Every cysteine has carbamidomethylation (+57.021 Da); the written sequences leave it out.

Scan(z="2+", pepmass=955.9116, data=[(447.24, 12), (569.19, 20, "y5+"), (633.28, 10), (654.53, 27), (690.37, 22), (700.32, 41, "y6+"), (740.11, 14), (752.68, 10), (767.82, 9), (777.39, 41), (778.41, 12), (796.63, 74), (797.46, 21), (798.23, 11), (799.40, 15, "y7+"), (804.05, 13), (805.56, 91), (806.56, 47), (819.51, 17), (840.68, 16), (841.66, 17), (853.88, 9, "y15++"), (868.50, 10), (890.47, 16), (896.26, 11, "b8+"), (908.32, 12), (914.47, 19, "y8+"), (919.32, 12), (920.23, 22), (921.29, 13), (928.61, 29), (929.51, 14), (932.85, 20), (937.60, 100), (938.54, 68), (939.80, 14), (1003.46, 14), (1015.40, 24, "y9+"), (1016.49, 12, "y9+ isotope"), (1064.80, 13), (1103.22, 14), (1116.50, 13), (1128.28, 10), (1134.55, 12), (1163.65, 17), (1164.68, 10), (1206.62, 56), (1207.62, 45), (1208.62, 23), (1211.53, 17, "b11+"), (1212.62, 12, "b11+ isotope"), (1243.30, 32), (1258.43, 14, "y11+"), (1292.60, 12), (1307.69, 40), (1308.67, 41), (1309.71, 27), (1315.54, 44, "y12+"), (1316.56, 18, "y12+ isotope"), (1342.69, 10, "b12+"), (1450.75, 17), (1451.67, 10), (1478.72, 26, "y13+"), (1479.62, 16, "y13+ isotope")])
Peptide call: GFVEYGDQTDVMGDYSK
Estimated confidence: probable, 90%
Could also be: none in contention
Elemental formula: C83H119N19O31S
Calculated mass: 1909.8040 Da
Bond coverage: 9 of 16

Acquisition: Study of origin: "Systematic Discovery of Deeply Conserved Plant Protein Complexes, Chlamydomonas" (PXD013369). Organism of origin: Chlamydomonas reinhardtii. Co-fractionation mass spectrometry (CF-MS) of Chlamydomonas reinhardtii native protein extracts, used to find conserved plant protein complexes. Whole-organism extract of strain UTEX 90 was separated by size exclusion and by ion exchange chromatography. An attempted nuclear extract of the cell-wall-less strain UTEX 2337 was separated by size exclusion. Each fraction was analysed by LC-MS/MS. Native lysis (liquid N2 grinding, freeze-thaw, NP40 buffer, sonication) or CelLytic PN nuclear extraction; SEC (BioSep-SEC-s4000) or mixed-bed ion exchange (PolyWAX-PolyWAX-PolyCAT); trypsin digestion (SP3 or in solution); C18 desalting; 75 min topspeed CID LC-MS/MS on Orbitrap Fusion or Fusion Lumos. Recorded for this sample: run type: fraction series; strain: UTEX 2337 (cell wall-less); material: whole cells; extract: nuclear extract (CelLytic PN kit); method: size exclusion fractionation (BioSep-SEC-s4000), Orbitrap Fusion; fraction: 14. Protease for the digest: trypsin. Fragment m/z values are accurate only to about 0.5.